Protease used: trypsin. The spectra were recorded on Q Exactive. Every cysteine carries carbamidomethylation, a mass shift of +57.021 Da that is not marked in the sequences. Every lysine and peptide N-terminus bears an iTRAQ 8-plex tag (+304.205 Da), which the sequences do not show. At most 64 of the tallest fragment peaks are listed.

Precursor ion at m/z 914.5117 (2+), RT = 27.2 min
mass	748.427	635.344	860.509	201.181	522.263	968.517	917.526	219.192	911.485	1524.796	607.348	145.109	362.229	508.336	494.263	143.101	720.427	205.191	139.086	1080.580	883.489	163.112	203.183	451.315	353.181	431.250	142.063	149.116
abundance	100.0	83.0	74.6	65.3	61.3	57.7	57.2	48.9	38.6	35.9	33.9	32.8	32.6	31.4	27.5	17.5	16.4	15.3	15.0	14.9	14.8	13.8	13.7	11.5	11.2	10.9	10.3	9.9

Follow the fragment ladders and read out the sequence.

With m/z 914.5117 and charge 2+, the precursor has a neutral mass of 1827.009 Da.

Reading the y ions from the C-terminus, with water plus a proton (19.018) as the start:
y1 451.315: +432.297 = K(+304.21)
y2 508.336: +57.021 = G
y(n) 860.509: +352.173 = a gap (residues unknown)
y(n) 917.526: +57.017 = G
y(n) 1080.580: +163.054 = Y
Delta (MH+ - last y): 747.44 = a gap (residues unknown)

b ladder as read from the N-terminus, with a proton (1.007) as the base:
b1 362.229: +361.222 = G with the terminal +304.21
b2 522.263: +160.034 = C(+57.02)
b3 635.344: +113.081 = L/I
b4 748.427: +113.083 = L/I
b5 911.485: +163.058 = Y
b6 968.517: +57.032 = G

So far the sequence reads GCLLYG[gap 352.173]GK, with masses in place of the unread parts. L stands for leucine or isoleucine, which have the same mass.

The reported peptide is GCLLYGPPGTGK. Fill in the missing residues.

- PPGT: calculated 352.175, observed 352.173
Total: 1827.017 Da calculated, 1827.009 Da from the precursor.

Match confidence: 0.99
Fragment annotation: 353.181 is int. PPGT, 362.229 is b1, 451.315 is y1, 494.263 is a2, 508.336 is y2, 522.263 is b2, 607.348 is a3, 635.344 is b3, 720.427 is a4, 748.427 is b4, 860.509 is y6, 883.489 is a5, 911.485 is b5, 917.526 is y7, 968.517 is b6, 1080.580 is y8